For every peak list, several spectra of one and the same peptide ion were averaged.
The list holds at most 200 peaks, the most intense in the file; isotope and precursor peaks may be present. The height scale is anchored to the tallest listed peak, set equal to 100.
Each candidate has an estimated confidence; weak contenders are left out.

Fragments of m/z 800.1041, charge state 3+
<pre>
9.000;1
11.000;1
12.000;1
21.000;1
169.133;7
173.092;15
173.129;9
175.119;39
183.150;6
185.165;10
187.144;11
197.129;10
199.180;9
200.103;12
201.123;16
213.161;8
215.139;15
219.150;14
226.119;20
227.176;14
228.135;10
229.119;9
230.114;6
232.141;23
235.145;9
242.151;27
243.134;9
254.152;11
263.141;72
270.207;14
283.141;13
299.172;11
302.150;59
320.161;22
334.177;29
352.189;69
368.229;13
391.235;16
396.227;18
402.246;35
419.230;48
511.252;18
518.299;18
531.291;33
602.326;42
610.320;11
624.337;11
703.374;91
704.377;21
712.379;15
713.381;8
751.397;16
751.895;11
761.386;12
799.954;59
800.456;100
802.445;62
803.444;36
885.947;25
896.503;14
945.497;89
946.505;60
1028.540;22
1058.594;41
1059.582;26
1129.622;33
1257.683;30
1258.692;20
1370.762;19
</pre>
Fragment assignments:
y1: 175.119
y2: 232.141
y4: 402.246
y5: 531.291
y6: 602.326
y7: 703.374
y7(2+): 352.189
y8: 802.445
y9: 945.497
y10: 1058.594
y11: 1129.622
y12: 1257.683
y13: 1370.762
b2: 173.092
b3: 320.161
b4: 419.230
b5: 518.299
b10: 1028.540
b3-H2O: 302.150
a4: 391.235
int(VT-CO): 173.129
int(II-CO): 199.180
int(QA): 200.103
int(VT): 201.123
int(E(me)V-CO): 215.139
int(PQ): 226.119
int(II): 227.176
int(GIG): 228.135
int(IQ): 242.151
int(E(me)V): 243.134
int(PQG): 283.141
int(QGI): 299.172
int(PQGI): 396.227
y7 iso1: 704.377
y8 iso1: 803.444
y9 iso1: 946.505
y10 iso1: 1059.582
y12 iso1: 1258.692
Assignment: ATFVVDPQGIIQAIE(me)VTAEGIGR, probability 99%
Modifications: methylation on E15; Protein's organism: Escherichia coli

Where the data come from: Sampled organism(s): Escherichia coli. Fragmentation = HCD.